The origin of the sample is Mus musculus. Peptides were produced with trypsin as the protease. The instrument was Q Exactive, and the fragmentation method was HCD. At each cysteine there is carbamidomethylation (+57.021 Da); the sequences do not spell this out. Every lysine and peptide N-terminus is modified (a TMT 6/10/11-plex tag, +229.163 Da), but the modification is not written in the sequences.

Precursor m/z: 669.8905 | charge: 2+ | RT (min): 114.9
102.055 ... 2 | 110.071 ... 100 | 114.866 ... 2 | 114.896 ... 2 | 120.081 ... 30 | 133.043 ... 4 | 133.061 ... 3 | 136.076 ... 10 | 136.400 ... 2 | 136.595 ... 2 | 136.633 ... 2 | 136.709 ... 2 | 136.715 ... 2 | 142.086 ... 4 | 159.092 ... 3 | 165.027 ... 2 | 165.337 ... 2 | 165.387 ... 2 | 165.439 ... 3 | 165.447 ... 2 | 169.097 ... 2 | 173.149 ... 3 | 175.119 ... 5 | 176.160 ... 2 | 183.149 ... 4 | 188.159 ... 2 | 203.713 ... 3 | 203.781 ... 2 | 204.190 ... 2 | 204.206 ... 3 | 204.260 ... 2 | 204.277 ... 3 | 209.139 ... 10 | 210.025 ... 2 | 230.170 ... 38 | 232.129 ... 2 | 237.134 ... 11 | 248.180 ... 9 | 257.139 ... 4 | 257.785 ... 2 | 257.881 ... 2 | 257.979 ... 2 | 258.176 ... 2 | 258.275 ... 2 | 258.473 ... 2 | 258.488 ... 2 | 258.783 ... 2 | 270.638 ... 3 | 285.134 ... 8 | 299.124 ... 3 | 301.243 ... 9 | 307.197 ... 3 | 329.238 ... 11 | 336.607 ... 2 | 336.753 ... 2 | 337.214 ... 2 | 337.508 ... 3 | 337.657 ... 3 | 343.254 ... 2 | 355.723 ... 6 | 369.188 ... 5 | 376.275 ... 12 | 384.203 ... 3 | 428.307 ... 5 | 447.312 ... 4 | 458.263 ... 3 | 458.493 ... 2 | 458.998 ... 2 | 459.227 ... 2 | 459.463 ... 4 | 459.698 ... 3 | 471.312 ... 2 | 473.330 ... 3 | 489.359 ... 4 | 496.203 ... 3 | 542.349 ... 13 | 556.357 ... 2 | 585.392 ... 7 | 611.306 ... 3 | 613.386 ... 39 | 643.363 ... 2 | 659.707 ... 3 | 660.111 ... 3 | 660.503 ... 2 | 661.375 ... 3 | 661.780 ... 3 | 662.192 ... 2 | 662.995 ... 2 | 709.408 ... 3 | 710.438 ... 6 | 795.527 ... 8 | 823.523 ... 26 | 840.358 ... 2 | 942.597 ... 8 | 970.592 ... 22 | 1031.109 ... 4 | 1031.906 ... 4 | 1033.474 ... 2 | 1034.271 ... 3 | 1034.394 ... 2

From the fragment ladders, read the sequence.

The neutral mass of the precursor (m/z 669.8905, 2+) is 1337.766 Da.

The y ladder begins at 19.018 (water plus a proton) and is read from the C-terminus:
y1 133.061: +114.043 = N
y2 232.129: +99.068 = V
y3 369.188: +137.059 = H
Final y -> MH+: 969.59 = an open gap

b ions: N-terminus first, starting mass one proton (1.007):
b1 329.238: +328.231 = V with the terminal +229.16
b2 428.307: +99.069 = V
b3 542.349: +114.042 = N
b4 613.386: +71.037 = A
b5 710.438: +97.052 = P
b6 823.523: +113.085 = L/I
b7 970.592: +147.069 = F
Remaining mass between the last b ion and MH+ - H2O: 350.17 = an open gap

It matches VVNAPIFHVN, which is 1337.766 Da by calculation. Note that the steps do not separate L from I.

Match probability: 99%
Annotation: immonium H 110.071 | immonium F 120.081 | y1 133.061 | int(AP) 169.097 | int(HV-CO) 209.139 | intact tag 230.170 | y2 232.129 | int(HV) 237.134 | int(FH-CO) 257.139 | int(FH) 285.134 | a1 301.243 | b1 329.238 | y3 369.188 | int(FHV) 384.203 | b2 428.307 | b3 542.349 | a4 585.392 | b4 613.386 | precursor-NH3²⁺ 661.375 | b5 710.438 | a6 795.527 | b6 823.523 | a7 942.597 | b7 970.592